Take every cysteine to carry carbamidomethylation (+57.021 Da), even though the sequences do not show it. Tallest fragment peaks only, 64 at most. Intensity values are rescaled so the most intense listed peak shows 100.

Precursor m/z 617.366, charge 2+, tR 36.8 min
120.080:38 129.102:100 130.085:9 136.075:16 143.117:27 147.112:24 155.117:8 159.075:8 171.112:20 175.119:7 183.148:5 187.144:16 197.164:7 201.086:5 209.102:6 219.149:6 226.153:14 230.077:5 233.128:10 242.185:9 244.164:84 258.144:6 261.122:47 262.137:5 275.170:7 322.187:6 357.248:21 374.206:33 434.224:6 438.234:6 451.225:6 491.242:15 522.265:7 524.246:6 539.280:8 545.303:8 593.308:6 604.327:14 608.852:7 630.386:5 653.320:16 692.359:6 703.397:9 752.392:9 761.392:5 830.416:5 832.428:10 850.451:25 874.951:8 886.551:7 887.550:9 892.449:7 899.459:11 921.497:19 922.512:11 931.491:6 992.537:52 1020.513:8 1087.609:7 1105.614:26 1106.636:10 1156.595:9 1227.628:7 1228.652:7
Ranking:
1. KLAAFVLGATDK [secure, 99%]
PTMs: none
Elemental formula: C57H96N14O16
Calculated mass: 1232.7129 Da
Matched intensity: 40%
Backbone bonds with an ion: 10 of 11
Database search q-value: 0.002
Observed mass: 1232.717 Da
Specificity: one end was not made by the enzyme
Residues the ladder does not order: A9-T10
Peaks accounted for: y1-H2O 129.102, y10 992.537, imm F 120.080, y11 1105.614, y8 850.451, y1 147.112, y9 921.497, y5 491.242, y6 604.327, y7 703.397, y1-NH3 130.085, b2 242.185, precursor-NH3²⁺ 608.852, b11 1087.609, y4 434.224, b6 630.386, y2 262.137

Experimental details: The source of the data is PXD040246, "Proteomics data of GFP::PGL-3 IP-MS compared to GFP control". The biological material was derived from Caenorhabditis elegans. Experimental condition: material: embryos; treatment: heat stress (26 °C); extract: GFP-Trap immunoprecipitation. The sample was digested using trypsin. Instrument: Orbitrap Exploris 480 (fragmentation by HCD).